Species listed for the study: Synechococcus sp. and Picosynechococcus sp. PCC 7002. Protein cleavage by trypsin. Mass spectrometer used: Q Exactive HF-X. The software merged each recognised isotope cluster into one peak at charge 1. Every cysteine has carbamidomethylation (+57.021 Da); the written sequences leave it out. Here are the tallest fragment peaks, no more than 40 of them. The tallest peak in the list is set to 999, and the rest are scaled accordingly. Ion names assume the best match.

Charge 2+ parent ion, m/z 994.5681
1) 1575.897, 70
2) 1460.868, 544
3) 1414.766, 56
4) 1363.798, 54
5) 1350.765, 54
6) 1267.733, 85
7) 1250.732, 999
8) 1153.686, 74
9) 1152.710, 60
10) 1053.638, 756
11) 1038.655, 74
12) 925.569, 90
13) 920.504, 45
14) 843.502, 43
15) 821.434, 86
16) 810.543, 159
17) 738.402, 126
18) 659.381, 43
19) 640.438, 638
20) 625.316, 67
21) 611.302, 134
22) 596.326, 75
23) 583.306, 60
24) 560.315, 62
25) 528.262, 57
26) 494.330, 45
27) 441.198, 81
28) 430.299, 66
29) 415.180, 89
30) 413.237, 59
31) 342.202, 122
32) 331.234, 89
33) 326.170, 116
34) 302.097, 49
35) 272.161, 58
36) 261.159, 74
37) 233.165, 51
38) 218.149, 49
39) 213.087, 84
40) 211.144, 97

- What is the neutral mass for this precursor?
  Neutral mass = 2 × (m/z − 1.00728) = 1987.122 Da.

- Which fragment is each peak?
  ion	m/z
int PL	211.14
int DP	213.09
y2+	218.15
a3+	272.16
int LDP	326.17
y3+	331.23
int ILD	342.20
b4+	413.24
y4+	430.30
int PDLD	441.20
int PIVLA	494.33
b5+	528.26
int PDLDGI	611.30
b6+	625.32
y6+	640.44
b7+	738.40
y8+	810.54
y9+	925.57
y10+	1038.66
y11+	1153.69
y12+	1250.73
y14+	1460.87
y15+	1575.90

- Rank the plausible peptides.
  GEILDPLPDLDGIPIVLAK
Probability: 0.99
Next best: none

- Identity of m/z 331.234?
  The ion observed at m/z 331.234 is y3+. It represents the last 3 residues (LAK), charge 1+.

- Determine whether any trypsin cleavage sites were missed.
  It has none.

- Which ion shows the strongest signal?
  The peak at m/z 1250.732 is y12+: the last 12 residues (PDLDGIPIVLAK), charge 1+.